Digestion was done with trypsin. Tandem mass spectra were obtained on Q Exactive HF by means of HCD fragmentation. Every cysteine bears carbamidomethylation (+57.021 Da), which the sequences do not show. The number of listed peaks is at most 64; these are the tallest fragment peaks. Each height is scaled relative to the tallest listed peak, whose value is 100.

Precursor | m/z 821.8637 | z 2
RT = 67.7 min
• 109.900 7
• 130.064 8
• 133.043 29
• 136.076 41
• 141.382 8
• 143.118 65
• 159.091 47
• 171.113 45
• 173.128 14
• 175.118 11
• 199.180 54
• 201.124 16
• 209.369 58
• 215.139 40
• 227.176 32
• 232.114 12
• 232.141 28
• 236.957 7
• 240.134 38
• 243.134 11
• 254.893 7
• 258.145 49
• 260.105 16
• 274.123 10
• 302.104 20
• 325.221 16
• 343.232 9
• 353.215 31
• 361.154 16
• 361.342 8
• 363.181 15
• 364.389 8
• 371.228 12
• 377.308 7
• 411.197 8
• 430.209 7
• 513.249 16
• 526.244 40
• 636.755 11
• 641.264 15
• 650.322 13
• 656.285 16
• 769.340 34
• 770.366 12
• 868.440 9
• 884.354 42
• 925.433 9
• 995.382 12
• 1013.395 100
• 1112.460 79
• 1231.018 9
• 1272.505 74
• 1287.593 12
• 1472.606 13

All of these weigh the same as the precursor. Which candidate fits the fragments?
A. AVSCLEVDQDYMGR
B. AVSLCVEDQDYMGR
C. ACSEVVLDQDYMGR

Option B. Compare the matched b and y ions: 11 for A, 15 for B and 7 for C.

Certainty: 99%
Peaks accounted for:
* 133.04 = immonium C(cam)
* 136.08 = immonium Y
* 143.12 = a2
* 171.11 = b2
* 173.13 = internal-SL-CO
* 175.12 = y1
* 201.12 = internal-SL
* 232.14 = y2
* 240.13 = b3-H2O
* 258.15 = b3
* 260.11 = internal-CV
* 274.12 = internal-LC
* 343.23 = a4
* 353.22 = b4-H2O
* 361.15 = internal-SLC
* 363.18 = y3
* 371.23 = b4
* 513.25 = b5-H2O
* 526.24 = y4
* 636.76 = y10++
* 641.26 = y5
* 769.34 = y6
* 884.35 = y7
* 995.38 = y8-H2O
* 1013.40 = y8
* 1112.46 = y9
* 1272.51 = y10
* 1472.61 = y12